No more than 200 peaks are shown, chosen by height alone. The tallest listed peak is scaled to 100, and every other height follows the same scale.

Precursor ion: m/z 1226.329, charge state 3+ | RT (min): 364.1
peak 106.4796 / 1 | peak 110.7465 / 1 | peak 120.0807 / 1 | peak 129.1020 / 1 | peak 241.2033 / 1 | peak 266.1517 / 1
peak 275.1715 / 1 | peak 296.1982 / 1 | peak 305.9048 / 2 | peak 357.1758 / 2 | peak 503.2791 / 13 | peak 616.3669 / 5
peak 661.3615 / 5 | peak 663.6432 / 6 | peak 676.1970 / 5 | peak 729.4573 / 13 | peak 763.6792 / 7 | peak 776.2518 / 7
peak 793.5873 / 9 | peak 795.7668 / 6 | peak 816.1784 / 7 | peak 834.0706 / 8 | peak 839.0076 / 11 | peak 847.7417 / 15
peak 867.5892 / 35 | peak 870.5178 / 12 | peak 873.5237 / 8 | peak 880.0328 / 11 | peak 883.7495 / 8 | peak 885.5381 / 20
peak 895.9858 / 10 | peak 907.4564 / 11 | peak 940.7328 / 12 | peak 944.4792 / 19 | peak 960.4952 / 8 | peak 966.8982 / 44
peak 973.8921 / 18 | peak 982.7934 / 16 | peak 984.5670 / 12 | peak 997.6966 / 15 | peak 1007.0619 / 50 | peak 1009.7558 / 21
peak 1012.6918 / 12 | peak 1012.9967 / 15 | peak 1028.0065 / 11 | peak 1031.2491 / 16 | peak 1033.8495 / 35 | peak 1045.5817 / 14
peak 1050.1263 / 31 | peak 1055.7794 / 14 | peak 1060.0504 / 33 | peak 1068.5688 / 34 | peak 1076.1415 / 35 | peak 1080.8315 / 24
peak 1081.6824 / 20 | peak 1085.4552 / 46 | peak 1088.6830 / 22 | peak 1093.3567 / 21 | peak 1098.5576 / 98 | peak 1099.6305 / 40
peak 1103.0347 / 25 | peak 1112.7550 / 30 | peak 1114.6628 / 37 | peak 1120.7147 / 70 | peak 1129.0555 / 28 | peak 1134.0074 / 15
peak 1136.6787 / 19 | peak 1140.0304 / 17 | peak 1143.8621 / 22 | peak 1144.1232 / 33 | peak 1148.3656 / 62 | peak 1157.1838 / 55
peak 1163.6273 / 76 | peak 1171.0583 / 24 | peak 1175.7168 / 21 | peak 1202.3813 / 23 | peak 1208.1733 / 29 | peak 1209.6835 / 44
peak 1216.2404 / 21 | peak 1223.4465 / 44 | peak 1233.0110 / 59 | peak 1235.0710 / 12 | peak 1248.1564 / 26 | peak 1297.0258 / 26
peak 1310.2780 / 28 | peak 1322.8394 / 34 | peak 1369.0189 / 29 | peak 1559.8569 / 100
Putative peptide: KDTVLTVLHPDTIIENAADAPSVLYDGVLILDAGK
Match probability: 0.60
Neutral mass: 3675.965 Da
Peak identities:
- 275.1715: y3
- 503.2791: y5
- 616.3669: y6
- 729.4573: y7
- 885.5381: y9
- 1163.6273: y11
- 1559.8569: y15
- 870.5178: b8
- 129.1020: y1-H2O

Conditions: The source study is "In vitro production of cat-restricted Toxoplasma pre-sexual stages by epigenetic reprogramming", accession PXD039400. Species listed for the study: Homo sapiens and Toxoplasma gondii RH. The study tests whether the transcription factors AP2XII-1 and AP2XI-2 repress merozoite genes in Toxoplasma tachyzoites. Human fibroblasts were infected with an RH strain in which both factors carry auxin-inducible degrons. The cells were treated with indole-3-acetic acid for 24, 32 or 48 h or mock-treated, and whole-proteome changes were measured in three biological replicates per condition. Sample conditions: strain: RH AP2XII-1 mAID / AP2XI-2 mAID; material: infected human foreskin fibroblast cells; genotype: AP2XII-1 and AP2XI-2 conditional double knockdown (auxin-inducible degron); treatment: indole-3-acetic acid (AP2 depletion); time: 48 h; medium: DMEM with 10% fetal bovine serum. The protein sample was treated with trypsin for digestion. MS instrument: Q Exactive HF.